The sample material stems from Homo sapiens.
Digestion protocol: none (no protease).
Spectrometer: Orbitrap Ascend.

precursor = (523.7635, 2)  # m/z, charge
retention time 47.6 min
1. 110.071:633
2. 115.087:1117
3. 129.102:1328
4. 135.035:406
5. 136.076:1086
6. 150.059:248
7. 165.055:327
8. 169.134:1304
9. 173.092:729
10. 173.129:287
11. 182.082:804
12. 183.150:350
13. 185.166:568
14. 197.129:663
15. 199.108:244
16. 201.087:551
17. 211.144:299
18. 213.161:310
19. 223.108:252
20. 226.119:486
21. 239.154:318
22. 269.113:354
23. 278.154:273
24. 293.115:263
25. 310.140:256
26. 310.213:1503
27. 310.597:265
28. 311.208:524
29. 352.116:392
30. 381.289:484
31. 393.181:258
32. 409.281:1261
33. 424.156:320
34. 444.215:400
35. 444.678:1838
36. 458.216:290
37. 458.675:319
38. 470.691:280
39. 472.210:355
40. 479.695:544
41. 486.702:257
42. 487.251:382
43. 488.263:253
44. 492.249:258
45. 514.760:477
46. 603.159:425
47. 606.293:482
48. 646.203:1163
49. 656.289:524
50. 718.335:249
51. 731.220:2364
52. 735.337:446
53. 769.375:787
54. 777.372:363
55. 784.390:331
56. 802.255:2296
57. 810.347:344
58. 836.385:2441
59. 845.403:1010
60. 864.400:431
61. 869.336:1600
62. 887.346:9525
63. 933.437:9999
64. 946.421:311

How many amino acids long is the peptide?
9 amino acid residues.

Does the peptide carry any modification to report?
No.

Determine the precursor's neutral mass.
1045.512 Da. Working: subtract the proton mass 1.00728 from the m/z, then multiply by 2.

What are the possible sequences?
LPTENVDKM
Probability correct: 0.99

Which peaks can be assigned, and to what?
933.44 → y8
836.39 → y7
769.38 → b7
656.29 → PTENVD internal
606.29 → y5
514.76 → p-H2O^2
735.34 → y6
183.15 → a2
211.14 → b2
458.22 → y8-H2O^2
278.15 → y2
393.18 → y3
492.25 → y4
150.06 → y1

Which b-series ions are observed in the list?
b2 and b7.

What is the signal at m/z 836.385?
m/z 836.385 is labelled y7, which refers to the last 7 residues (TENVDKM), charge 1+.

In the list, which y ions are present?
y1, y2, y3, y4, y5, y6, y7 and y8.